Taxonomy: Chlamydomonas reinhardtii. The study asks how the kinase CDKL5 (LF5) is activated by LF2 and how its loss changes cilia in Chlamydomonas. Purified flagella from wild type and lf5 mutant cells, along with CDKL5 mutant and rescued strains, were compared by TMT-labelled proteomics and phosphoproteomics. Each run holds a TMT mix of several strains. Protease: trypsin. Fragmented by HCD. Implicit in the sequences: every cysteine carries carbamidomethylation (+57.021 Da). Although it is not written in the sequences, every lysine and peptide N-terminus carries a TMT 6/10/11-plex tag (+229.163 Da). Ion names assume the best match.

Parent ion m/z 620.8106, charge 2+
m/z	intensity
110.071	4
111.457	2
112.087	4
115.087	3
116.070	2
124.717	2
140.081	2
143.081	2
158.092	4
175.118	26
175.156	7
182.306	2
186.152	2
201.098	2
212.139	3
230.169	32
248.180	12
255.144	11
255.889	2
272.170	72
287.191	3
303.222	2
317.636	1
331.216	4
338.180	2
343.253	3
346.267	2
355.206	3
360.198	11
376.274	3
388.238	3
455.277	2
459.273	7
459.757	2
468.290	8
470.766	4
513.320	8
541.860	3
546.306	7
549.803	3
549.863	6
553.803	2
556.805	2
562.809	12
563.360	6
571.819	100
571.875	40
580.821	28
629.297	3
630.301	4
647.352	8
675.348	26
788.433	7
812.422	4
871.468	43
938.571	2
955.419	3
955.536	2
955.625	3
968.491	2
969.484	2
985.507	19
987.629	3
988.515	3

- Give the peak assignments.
  175.118	y1 +R
272.170	y2 +P
331.216	b1 +T
388.238	b2 +G
459.273	b3 +A
546.306	b4 +S
675.348	b5 +E
788.433	b6 +L
158.092	y1-17
255.144	y2-17
355.206	y3-98
468.290	y4-98
812.422	y8-98
871.468	b7-98
303.222	a1
647.352	a5
571.819	prec-98^2
112.087	R-17 immonium
230.169	intact tag

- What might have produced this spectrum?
  TGASELT(+79.97)PR (secure, 99%)

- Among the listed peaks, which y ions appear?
  y1 and y2.